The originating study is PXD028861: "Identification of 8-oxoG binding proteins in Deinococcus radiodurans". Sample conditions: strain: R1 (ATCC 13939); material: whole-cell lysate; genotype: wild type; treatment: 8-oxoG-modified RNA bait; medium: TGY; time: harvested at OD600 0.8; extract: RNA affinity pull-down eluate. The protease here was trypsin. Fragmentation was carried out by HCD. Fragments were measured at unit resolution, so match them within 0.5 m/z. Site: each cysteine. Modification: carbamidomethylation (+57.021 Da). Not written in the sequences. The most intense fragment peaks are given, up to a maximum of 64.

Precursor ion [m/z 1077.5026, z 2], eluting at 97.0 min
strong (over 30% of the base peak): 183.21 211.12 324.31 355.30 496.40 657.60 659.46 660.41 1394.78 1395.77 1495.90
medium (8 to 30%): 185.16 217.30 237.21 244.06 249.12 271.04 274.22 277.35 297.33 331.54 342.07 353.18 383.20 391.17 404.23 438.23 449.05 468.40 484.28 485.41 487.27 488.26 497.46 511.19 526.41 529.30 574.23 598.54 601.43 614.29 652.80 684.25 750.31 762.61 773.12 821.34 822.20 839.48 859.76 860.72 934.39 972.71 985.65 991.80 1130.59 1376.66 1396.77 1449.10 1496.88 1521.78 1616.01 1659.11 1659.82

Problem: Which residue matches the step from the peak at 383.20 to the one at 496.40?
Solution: The step is 113.20; leucine or isoleucine (L/I) has residue mass 113.08 and matches it.

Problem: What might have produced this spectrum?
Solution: GDPLLYTPDEVDYMDVSPK (confident, 99%)

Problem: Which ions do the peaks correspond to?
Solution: y2 (244.06), y3 (331.54), a4 (355.30), b4 (383.20), a5 (468.40), b5 (496.40), b5 13C (497.46), b6 (659.46), b6 13C (660.41), y7 or b8-18 (839.48), b9 (972.71), y17(2+) (991.80), y12-18 (1376.66), y12 (1394.78), y12 13C (1395.77), y13 (1495.90), y13 13C (1496.88)

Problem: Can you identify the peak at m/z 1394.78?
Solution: The identity of the m/z 1394.78 peak is y12: the last 12 residues (PDEVDYMDVSPK), charge 1+.